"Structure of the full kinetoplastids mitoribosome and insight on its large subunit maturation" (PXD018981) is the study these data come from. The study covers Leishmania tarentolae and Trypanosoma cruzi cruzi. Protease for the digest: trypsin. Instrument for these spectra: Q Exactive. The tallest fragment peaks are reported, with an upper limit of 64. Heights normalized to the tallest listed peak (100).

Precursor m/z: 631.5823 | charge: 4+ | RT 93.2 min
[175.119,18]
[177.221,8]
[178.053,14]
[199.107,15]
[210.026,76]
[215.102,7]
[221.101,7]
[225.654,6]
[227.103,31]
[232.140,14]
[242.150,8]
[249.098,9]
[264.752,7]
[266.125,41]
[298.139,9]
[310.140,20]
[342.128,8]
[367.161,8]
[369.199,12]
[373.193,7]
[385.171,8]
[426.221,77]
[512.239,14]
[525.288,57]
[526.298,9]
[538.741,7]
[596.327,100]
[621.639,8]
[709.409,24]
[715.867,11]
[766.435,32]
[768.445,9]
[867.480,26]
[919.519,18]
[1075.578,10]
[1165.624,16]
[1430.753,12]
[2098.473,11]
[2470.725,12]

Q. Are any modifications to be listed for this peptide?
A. No modification to report.

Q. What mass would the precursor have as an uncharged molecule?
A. Computed: 2522.300 Da. Method: (m/z − 1.00728) × 4.

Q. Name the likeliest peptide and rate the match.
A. HQIGVRIDPAEVDPETGIAVGHGR (very strong)

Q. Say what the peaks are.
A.
y1: 175.119
int(PE-CO): 199.107
int(VD): 215.102
int(PE): 227.103
y2: 232.140
int(QI): 242.150
b2-NH3: 249.098
b2: 266.125
int(PAE): 298.139
int(DPE): 342.128
y3: 369.199
int(PETG): 385.171
y4: 426.221
int(PAEVD): 512.239
y5: 525.288
y6: 596.327
y7: 709.409
b13++: 715.867
y8: 766.435
y9: 867.480
b8: 919.519
y11-H2O: 1075.578
b13: 1430.753

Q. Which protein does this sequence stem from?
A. Ribosomal protein S9 (LtaPh_2314400, A0A640KID9, Leishmania tarentolae), residues 286 to 309.